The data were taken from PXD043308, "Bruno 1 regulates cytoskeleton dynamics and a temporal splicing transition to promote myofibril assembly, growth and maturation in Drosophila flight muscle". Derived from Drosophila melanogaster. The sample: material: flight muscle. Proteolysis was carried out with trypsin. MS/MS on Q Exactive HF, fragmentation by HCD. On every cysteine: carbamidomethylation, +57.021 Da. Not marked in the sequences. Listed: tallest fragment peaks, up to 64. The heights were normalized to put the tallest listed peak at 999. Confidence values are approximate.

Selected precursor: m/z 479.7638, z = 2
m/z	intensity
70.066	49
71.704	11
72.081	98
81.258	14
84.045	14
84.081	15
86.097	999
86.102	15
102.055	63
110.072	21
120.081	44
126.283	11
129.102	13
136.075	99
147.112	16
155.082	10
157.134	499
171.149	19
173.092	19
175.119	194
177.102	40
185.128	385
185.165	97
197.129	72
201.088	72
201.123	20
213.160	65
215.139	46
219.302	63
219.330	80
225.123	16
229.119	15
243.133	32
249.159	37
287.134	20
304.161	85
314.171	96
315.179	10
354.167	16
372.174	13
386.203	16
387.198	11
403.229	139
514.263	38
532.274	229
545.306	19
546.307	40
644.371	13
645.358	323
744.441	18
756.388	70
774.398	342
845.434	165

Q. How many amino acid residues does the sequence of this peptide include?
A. It has 8 residues.

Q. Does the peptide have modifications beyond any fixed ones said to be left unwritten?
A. None to report.

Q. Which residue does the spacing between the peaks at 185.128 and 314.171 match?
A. For a gap of 129.043, the match is glutamate (E), with residue mass 129.043.

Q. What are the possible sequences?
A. LAELEVER, 0.99

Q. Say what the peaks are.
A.
y1 175.119
y2 304.161
y3 403.229
y4 532.274
y5 645.358
y6 774.398
y7 845.434
b2 185.128
b3 314.171
y2-NH3 287.134
y3-NH3 386.203
y4-H2O 514.263
y6-H2O 756.388
a2 157.134
int. AE-CO 173.092
int. AE 201.088
int. EV-CO 201.123
int. EL-CO 215.139
int. EL-H2O 225.123
int. EV 229.119
int. EL 243.133
int. ELE-H2O 354.167
int. ELE 372.174
immonium V 72.081
immonium E-H2O 84.045
immonium L/I 86.097
immonium E 102.055

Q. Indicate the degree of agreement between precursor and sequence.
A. m/z calculated: 479.7638. Resulting error: -0.1 ppm.

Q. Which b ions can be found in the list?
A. b2 and b3.

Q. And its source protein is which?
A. Uncharacterized protein, isoform H (CG17926, M9NFP8), residues 2235 to 2242; it is shared, with other genes numbering 4.